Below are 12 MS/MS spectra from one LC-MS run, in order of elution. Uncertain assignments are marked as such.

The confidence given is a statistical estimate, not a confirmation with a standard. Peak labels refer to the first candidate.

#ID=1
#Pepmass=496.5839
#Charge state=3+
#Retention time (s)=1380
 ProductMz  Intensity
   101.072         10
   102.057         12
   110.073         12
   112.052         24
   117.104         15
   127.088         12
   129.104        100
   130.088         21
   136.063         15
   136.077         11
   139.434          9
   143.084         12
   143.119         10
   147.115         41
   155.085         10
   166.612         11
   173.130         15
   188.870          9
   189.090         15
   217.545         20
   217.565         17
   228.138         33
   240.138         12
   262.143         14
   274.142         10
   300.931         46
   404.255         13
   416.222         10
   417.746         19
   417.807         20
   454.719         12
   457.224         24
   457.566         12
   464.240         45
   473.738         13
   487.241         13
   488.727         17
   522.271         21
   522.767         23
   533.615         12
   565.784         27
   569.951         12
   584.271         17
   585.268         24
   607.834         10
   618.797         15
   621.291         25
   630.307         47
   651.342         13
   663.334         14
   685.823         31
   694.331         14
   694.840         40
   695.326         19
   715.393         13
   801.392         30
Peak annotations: 147.12 is y1, 262.14 is y2, 473.74 is y8 2+, 522.27 is y9 2+, 565.78 is y10 2+, 630.31 is y11 2+, 694.33 is y12 2+, 228.14 is b2, 129.10 is y1-H2O, 130.09 is y1-NH3, 621.29 is y11-H2O 2+, 685.82 is y12-NH3 2+, 101.07 is Imm-Q, 102.06 is Imm-E
Sequence: VQESPNRAEDVDK isolated at M+1 [99%]
Calculated mass: 1485.7059 Da | Residues the ladder does not order: N6-V11

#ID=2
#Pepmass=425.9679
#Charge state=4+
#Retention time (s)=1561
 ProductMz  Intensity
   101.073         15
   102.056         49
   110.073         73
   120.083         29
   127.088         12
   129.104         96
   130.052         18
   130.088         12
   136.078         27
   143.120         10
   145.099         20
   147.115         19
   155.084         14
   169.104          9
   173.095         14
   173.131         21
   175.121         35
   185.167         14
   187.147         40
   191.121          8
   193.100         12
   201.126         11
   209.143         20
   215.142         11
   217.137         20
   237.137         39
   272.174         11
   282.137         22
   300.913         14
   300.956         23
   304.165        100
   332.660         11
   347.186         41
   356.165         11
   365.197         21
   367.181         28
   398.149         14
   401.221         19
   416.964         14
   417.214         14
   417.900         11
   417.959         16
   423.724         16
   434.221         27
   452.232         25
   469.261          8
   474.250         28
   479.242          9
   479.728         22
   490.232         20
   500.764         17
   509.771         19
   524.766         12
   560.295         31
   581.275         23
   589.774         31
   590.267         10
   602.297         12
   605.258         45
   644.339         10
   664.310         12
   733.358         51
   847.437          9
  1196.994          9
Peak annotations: 175.12 is y1, 304.17 is y2, 490.23 is y4, 605.26 is y5, 733.36 is y6, 367.18 is y6 2+, 423.72 is y7 2+, 474.25 is y8 2+, 509.77 is y9 2+, 560.30 is y10 2+, 237.14 is b2, 365.20 is b3, 452.23 is b4, 581.28 is b5, 500.76 is y9-H2O 2+, 347.19 is b3-H2O, 434.22 is b4-H2O, 282.14 is b5-H2O 2+, 664.31 is b6-H2O, 332.66 is b6-H2O 2+, 209.14 is a2, 145.10 is internal TA-CO, 155.08 is internal TA-H2O, 173.10 is internal TA, 187.15 is internal TI-CO, 215.14 is internal TI, 101.07 is Imm-Q, 102.06 is Imm-E, 110.07 is Imm-H
Sequence: HVQSETATIKDADER isolated at M+1 [99%]
Calculated mass: 1698.8173 Da | Residues the ladder does not order: H1-V2, A12-D13

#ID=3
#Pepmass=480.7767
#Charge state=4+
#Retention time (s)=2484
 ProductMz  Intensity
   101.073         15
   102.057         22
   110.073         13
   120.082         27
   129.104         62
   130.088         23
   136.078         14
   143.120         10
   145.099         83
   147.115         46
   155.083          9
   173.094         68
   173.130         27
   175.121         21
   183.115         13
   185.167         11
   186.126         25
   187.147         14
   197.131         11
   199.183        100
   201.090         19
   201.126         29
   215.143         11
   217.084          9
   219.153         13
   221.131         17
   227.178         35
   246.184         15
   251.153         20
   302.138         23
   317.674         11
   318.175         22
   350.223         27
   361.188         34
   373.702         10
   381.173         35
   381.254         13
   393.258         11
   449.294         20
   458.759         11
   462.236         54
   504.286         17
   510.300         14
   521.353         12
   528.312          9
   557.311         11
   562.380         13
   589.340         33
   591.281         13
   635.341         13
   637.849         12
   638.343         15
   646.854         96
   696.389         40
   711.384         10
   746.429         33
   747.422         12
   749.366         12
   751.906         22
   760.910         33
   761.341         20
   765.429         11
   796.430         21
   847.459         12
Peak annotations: 147.12 is y1, 246.18 is y2, 393.26 is y3, 197.13 is y3 2+, 521.35 is y4, 765.43 is y6, 504.29 is y8 2+, 589.34 is y10 2+, 646.85 is y11 2+, 696.39 is y12 2+, 760.91 is y13 2+, 796.43 is y14 2+, 227.18 is b2, 528.31 is b5, 129.10 is y1-H2O, 130.09 is y1-NH3, 637.85 is y11-H2O 2+, 638.34 is y11-NH3 2+, 751.91 is y13-H2O 2+, 381.25 is b4-H2O, 510.30 is b5-H2O, 199.18 is a2, 302.14 is internal TAE, 102.06 is Imm-E, 120.08 is Imm-F
Sequence: LLTAEVN(deam)GINKEDKFVK isolated at M+1 [90%]
Calculated mass: 1918.0411 Da | Taxon: Leuconostoc gelidum | Residues the ladder does not order: G8-I9, N10-K11, E12-D13

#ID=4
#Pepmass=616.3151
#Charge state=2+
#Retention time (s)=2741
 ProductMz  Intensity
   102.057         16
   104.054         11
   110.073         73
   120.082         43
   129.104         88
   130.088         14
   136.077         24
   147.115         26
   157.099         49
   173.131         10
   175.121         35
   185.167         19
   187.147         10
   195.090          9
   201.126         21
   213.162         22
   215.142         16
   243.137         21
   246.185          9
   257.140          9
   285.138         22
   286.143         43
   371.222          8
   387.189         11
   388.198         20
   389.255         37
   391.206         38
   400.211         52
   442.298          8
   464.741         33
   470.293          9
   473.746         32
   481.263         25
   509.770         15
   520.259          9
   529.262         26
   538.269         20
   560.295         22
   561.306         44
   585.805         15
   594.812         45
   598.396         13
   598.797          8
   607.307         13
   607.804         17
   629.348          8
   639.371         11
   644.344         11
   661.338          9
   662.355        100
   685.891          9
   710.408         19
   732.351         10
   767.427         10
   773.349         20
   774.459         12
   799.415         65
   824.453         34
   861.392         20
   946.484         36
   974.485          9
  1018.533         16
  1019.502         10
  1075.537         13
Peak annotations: 175.12 is y1, 389.26 is y3, 561.31 is y5, 662.36 is y6, 799.42 is y7, 400.21 is y7 2+, 946.48 is y8, 473.75 is y8 2+, 1075.54 is y9, 538.27 is y9 2+, 157.10 is b1, 286.14 is b2, 644.34 is y6-H2O, 391.21 is y7-H2O 2+, 464.74 is y8-H2O 2+, 529.26 is y9-H2O 2+, 129.10 is a1, 607.31 is parent-H2O 2+, 607.80 is parent-NH3 2+, 187.15 is internal TL-CO, 215.14 is internal TL, 257.14 is internal FH-CO, 285.14 is internal FH, 387.19 is internal GDTL, 102.06 is Imm-E, 110.07 is Imm-H, 120.08 is Imm-F
Sequence: (carb)-IEFHTGDTLR [90%]
Calculated mass: 1230.5993 Da | Mass error: +13.3 ppm | Taxon: Leuconostoc gelidum | Residues the ladder does not order: G6-D7, T8-L9

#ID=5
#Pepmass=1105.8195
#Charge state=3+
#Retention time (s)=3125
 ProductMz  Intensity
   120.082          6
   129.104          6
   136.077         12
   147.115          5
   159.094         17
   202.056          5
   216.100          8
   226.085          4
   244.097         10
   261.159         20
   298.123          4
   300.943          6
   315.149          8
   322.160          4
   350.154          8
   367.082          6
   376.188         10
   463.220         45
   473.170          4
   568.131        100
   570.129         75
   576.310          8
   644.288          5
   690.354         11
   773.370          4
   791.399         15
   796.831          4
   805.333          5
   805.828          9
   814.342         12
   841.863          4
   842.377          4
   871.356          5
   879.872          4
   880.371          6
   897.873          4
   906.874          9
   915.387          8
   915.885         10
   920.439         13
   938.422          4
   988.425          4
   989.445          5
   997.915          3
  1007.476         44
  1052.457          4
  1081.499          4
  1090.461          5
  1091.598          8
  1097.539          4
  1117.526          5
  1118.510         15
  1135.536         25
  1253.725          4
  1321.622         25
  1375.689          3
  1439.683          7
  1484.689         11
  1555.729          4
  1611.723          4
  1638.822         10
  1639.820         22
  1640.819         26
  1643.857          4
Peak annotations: 147.12 is y1, 261.16 is y2, 376.19 is y3, 463.22 is y4, 576.31 is y5, 690.35 is y6, 791.40 is y7, 920.44 is y8, 1007.48 is y9, 1135.54 is y10, 1321.62 is y11, 1484.69 is y12, 1555.73 is y13, 244.10 is b2, 473.17 is b4, 938.42 is b8, 1052.46 is b10, 814.34 is b15 2+, 879.87 is b16 2+, 915.39 is b17 2+, 129.10 is y1-H2O, 1117.53 is y10-H2O, 1118.51 is y10-NH3, 226.09 is b2-H2O, 805.33 is b15-H2O 2+, 805.83 is b15-NH3 2+, 871.36 is b16-NH3 2+, 906.87 is b17-NH3 2+, 216.10 is a2, 315.15 is internal WQ, 322.16 is internal YW-CO, 350.15 is internal YW, 120.08 is Imm-F, 136.08 is Imm-Y, 159.09 is Imm-W, 880.37 is b16 2+ 13C, 915.89 is b17 2+ 13C
Sequence: NENDNTLHGGPDSFEMAYWQSETNISDNK isolated at M+2 [99%]
Calculated mass: 3312.3902 Da | Taxon: Leuconostoc gelidum | Residues the ladder does not order: N1-E2, N3-D4, N5-H8, P11-E15

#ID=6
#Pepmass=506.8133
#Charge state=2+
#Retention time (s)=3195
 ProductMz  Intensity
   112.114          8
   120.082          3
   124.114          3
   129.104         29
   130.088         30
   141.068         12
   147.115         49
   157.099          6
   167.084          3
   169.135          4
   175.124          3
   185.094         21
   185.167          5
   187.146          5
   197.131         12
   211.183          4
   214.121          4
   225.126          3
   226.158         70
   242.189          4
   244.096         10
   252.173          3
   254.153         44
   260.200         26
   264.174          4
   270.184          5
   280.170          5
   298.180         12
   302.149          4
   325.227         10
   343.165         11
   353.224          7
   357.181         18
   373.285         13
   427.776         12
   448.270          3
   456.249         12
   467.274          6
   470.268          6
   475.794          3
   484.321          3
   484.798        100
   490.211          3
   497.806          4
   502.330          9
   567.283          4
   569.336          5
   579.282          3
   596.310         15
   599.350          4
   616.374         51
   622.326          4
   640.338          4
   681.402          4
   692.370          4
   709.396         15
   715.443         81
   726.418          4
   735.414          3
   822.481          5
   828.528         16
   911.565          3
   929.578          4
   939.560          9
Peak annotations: 147.12 is y1, 260.20 is y2, 373.29 is y3, 502.33 is y4, 616.37 is y5, 715.44 is y6, 828.53 is y7, 929.58 is y8, 185.09 is b2, 298.18 is b3, 640.34 is b6, 129.10 is y1-H2O, 130.09 is y1-NH3, 242.19 is y2-H2O, 484.32 is y4-H2O, 599.35 is y5-NH3, 911.57 is y8-H2O, 167.08 is b2-H2O, 280.17 is b3-H2O, 622.33 is b6-H2O, 735.41 is b7-H2O, 157.10 is a2, 270.18 is a3, 497.81 is parent-H2O 2+, 214.12 is internal VN, 244.10 is internal NE, 343.17 is internal VNE, 357.18 is internal NEL, 456.25 is internal LVNE, 470.27 is internal NELL
Sequence: T(-h2o)TLVNELLK [75%]; or TT(-h2o)LVNELLK [15%]

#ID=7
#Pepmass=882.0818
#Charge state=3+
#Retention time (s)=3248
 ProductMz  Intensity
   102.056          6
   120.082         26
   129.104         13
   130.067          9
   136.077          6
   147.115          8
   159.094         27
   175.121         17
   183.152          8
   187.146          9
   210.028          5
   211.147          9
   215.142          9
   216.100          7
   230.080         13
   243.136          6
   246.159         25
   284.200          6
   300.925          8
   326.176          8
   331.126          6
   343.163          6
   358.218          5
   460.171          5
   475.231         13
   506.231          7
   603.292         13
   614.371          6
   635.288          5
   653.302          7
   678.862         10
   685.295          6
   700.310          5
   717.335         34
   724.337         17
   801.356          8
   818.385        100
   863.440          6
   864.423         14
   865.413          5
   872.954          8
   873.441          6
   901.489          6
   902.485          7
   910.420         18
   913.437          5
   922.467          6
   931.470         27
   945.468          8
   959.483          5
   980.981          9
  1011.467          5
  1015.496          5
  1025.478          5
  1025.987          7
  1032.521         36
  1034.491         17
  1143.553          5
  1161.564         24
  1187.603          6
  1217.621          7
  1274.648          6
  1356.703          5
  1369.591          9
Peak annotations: 175.12 is y1, 246.16 is y2, 475.23 is y4, 603.29 is y5, 717.34 is y6, 818.39 is y7, 931.47 is y8, 1032.52 is y9, 1161.56 is y10, 1274.65 is y11, 506.23 is b4, 653.30 is b5, 724.34 is b6, 910.42 is b7, 1011.47 is b8, 1369.59 is b11, 685.30 is b11 2+, 913.44 is b15 2+, 700.31 is y6-NH3, 801.36 is y7-NH3, 1015.50 is y9-NH3, 1143.55 is y10-H2O, 635.29 is b5-H2O, 187.15 is internal TI-CO, 215.14 is internal TI, 216.10 is internal TN, 230.08 is internal ND, 243.14 is internal EL, 331.13 is internal TND, 460.17 is internal TNDE, 102.06 is Imm-E, 120.08 is Imm-F, 159.09 is Imm-W
Sequence: FDDKFAWTNDELETITNQNDAR isolated at M+1 [99%]
Calculated mass: 2642.1885 Da | Taxon: Leuconostoc gelidum | Residues the ladder does not order: F1-K4, N9-E11, N19-D20

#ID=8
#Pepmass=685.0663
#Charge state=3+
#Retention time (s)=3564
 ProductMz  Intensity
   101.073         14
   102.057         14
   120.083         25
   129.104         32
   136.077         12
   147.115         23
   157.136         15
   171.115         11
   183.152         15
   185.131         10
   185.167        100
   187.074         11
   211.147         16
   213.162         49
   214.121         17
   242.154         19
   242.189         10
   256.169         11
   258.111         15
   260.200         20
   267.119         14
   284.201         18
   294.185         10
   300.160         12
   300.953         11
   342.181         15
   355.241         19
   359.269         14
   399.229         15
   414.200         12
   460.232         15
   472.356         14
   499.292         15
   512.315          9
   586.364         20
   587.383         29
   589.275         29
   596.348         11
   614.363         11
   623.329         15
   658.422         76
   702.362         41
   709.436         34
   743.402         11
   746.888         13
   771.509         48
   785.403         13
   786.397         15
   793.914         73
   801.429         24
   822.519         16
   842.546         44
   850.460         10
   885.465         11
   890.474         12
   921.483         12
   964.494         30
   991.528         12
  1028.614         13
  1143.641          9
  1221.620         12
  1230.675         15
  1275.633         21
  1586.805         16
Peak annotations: 147.12 is y1, 260.20 is y2, 359.27 is y3, 472.36 is y4, 587.38 is y5, 658.42 is y6, 771.51 is y7, 842.55 is y8, 1028.61 is y10, 1143.64 is y11, 1230.68 is y12, 242.19 is b2, 499.29 is b4, 596.35 is b5, 709.44 is b6, 822.52 is b7, 129.10 is y1-H2O, 256.17 is internal ALA, 258.11 is internal GEA, 300.16 is internal LAD, 399.23 is internal ADIV, 101.07 is Imm-Q, 102.06 is Imm-E
Sequence: IKQEPILSDGEALADIVIK isolated at M+1 [99%]
Calculated mass: 2051.1514 Da | Taxon: Leuconostoc gelidum | Residues the ladder does not order: I1-K2, Q3-E4, G10-E11

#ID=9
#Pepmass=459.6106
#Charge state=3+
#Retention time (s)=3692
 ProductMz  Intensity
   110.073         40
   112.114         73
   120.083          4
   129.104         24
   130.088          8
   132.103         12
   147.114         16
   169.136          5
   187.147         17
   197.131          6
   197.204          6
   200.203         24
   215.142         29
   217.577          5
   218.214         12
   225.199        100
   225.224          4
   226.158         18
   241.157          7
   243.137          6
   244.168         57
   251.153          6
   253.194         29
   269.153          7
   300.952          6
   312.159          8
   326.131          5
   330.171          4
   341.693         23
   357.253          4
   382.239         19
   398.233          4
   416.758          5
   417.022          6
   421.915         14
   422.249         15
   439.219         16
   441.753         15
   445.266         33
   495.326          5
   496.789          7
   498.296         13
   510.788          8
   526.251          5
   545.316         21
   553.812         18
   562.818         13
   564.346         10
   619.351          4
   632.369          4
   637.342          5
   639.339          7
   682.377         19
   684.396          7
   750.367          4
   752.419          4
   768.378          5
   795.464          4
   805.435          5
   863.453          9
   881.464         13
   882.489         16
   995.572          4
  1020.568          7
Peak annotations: 147.11 is y1, 244.17 is y2, 357.25 is y3, 545.32 is y5, 682.38 is y6, 341.69 is y6 2+, 795.46 is y7, 398.23 is y7 2+, 882.49 is y8, 441.75 is y8 2+, 995.57 is y9, 498.30 is y9 2+, 562.82 is y10 2+, 253.19 is b2, 382.24 is b3, 495.33 is b4, 416.76 is b7 2+, 445.27 is b8 2+, 1020.57 is b9, 510.79 is b9 2+, 129.10 is y1-H2O, 130.09 is y1-NH3, 226.16 is y2-H2O, 553.81 is y10-H2O 2+, 564.35 is b5-H2O, 112.11 is a1, 225.20 is a2, 215.14 is internal LE-CO, 243.14 is internal LE, 251.15 is internal IH, 312.16 is internal ELS-H2O, 326.13 is internal HGM, 330.17 is internal ELS, 439.22 is internal IHGM, 110.07 is Imm-H
Sequence: (+26)-LLELSIHGMLPK [65%]

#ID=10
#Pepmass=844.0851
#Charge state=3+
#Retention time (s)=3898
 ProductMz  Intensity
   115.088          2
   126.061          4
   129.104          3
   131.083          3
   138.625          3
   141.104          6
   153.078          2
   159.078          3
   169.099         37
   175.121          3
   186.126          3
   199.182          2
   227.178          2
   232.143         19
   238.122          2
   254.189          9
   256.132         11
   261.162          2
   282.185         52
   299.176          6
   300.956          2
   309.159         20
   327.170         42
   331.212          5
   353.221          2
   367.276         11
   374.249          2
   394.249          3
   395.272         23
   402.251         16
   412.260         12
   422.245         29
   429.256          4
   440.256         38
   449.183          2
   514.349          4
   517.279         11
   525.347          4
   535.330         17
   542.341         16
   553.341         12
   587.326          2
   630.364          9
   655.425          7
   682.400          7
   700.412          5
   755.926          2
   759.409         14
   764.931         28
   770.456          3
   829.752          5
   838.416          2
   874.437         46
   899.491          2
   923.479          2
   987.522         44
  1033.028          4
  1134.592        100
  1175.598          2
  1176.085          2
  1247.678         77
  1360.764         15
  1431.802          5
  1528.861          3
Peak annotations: no ion series assigned
Sequence: unidentified

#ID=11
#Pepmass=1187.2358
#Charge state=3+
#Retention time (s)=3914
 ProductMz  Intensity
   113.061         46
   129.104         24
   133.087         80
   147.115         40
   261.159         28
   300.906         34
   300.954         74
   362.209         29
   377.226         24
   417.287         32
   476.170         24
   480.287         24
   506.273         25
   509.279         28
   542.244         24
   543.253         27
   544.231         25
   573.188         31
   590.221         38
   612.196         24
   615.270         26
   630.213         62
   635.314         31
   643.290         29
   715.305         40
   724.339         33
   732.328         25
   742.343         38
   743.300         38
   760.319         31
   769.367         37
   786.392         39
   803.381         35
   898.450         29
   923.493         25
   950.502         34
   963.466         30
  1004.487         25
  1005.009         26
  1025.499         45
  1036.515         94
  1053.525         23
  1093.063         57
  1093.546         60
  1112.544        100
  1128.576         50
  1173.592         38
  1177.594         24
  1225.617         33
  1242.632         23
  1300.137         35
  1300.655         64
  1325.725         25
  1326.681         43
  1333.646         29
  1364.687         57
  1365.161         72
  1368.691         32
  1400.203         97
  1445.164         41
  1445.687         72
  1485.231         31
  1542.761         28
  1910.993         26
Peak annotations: 147.12 is y1, 261.16 is y2, 362.21 is y3, 509.28 is y4, 803.38 is y6, 1053.53 is y8, 898.45 is y15 2+, 1036.52 is y17 2+, 1093.06 is y18 2+, 1128.58 is y19 2+, 1242.63 is y21 2+, 1300.14 is y22 2+, 1364.69 is y23 2+, 1400.20 is y24 2+, 1485.23 is y26 2+, 476.17 is b5, 590.22 is b6, 760.32 is b8, 129.10 is y1-H2O, 573.19 is b6-NH3, 630.21 is b7-NH3, 743.30 is b8-NH3, 732.33 is a8
Sequence: ASDSDNGLAEDDLAIFEGQLNTTQHLFM(ox)FTNK isolated at M+1 [90%]
Calculated mass: 3557.6257 Da | Residues the ladder does not order: A1-D5, G7-L8, D12-L13, F16-E17, G18-Q24, H25-L26, F27-M28

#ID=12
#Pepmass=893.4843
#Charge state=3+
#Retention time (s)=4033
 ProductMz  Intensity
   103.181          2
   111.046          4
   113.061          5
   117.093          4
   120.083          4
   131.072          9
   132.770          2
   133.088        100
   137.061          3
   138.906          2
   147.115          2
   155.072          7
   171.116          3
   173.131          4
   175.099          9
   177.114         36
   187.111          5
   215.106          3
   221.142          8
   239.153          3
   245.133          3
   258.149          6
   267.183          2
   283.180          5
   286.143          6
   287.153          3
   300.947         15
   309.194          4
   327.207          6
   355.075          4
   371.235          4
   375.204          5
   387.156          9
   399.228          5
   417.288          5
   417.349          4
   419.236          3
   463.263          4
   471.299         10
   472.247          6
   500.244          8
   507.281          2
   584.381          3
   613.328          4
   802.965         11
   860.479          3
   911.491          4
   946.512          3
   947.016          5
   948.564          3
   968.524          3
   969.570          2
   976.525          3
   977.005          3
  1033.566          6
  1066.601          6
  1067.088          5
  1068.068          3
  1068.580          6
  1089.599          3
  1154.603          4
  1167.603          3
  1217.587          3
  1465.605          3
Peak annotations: 147.12 is y1, 471.30 is y4, 584.38 is y5, 948.56 is y8, 802.97 is y14 2+, 860.48 is y15 2+, 976.53 is y17 2+, 1089.60 is y19 2+, 215.11 is b2, 387.16 is b4, 500.24 is b5, 613.33 is b6, 187.11 is a2, 472.25 is a5, 120.08 is Imm-F
Sequence: DVDGIILMTDPFNNAIVQHLPNLK isolated at M+1 [90%]
Calculated mass: 2676.3945 Da | Residues the ladder does not order: D1-V2, D3-G4, M8-T9, P11-I16, V17-H19, P21-L23

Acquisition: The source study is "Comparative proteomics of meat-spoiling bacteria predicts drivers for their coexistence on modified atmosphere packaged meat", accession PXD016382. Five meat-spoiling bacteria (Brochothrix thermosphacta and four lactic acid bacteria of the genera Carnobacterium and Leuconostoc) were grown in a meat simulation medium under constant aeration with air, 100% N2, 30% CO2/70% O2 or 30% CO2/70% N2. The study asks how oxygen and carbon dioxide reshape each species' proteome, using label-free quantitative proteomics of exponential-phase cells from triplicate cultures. Sample details: material: bacterial cells; medium: meat simulation medium; time: exponential growth phase. Proteolysis was carried out with trypsin. Instrument = Q Exactive HF-X; fragmentation = HCD.